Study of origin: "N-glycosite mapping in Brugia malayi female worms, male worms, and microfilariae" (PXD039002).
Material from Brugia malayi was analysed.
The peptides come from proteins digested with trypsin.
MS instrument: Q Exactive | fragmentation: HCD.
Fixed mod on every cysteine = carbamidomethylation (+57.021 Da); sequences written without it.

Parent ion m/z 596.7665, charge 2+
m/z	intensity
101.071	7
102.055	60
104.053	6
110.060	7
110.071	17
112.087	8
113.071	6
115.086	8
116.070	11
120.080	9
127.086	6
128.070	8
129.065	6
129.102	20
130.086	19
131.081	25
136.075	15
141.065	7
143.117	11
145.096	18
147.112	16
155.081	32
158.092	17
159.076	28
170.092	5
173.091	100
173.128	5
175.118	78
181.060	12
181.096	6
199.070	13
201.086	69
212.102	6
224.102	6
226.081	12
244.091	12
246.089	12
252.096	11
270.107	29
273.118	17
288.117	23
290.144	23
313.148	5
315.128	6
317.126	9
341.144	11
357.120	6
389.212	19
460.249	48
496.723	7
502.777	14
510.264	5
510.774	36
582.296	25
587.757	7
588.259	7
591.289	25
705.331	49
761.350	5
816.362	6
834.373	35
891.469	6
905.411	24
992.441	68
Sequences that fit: {"AESAENMAVDR": "very strong, 99%"}
Mods: none; Formula: C46H77N15O20S; Theoretical neutral mass: 1191.5190 Da; Intensity explained: 69%; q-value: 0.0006; Neutral mass: 1191.518 Da
Peak identities: y1 +R 175.118, y2 +D 290.144, y3 +V 389.212, y4 +A 460.249, y5 +M 591.289, y6 +N 705.331, y7 +E 834.373, y8 +A 905.411, y9 +S 992.441, y9++ 496.723, b2 +AE 201.086, b3 +S 288.117, y1-NH3 158.092, y2-NH3 273.118, y7-H2O 816.362, b3-H2O 270.107, b4-H2O 341.144, a2 173.091, p-H2O++ 587.757, int SA-CO 131.081, int SA-H2O 141.065, int SA 159.076, int EN-H2O 226.081, int EN 244.091, int NM 246.089, int AEN 315.128, int NMA 317.126, E immonium 102.055, M immonium 104.053, R-NH3 immonium 112.087, p-H2O++ isotope 588.259